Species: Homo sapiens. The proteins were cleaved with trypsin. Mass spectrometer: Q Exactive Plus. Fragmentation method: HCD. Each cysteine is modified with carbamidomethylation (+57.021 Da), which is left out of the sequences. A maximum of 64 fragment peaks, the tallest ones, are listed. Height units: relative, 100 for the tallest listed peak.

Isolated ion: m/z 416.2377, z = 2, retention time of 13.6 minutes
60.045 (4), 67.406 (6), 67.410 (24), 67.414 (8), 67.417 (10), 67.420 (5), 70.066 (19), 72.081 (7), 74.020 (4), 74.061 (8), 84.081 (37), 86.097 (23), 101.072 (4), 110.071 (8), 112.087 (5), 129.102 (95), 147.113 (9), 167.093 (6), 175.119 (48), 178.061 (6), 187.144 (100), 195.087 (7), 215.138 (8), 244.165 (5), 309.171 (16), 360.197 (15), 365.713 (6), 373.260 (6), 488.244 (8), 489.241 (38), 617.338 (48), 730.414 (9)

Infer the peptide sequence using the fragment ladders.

Precursor m/z 416.2377 at 2+ works out to 830.461 Da neutral mass.

y series, read from the C-terminus, beginning at water plus a proton (19.018):
y1 175.119: +156.101 = R
y3 360.197: +185.078 = possibly A + N, or G + Q (order not shown)
y4 489.241: +129.044 = E
y5 617.338: +128.097 = K
y6 730.414: +113.076 = L/I
Subtract the last y ion from the whole peptide (MH+): 101.05 = T

Partial sequence: TLKE{185.078}R. L = Leu or Ile.

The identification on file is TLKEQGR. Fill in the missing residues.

185.078: QG, 185.080 by calculation
Its calculated mass is 830.461 Da, and the precursor gives 830.461.

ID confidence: very high, 99%
Interpreted peaks: 187.144 (a(2)), 617.338 (y(5)), 175.119 (y(1)), 489.241 (y(4)), 84.081 (imm. K-17), 86.097 (imm. L/I), 309.171 (y(5)^2), 360.197 (y(3)), 730.414 (y(6)), 215.138 (b(2)), 74.061 (a(1)), 365.713 (y(6)^2), 112.087 (imm. R-17), 101.072 (imm. Q)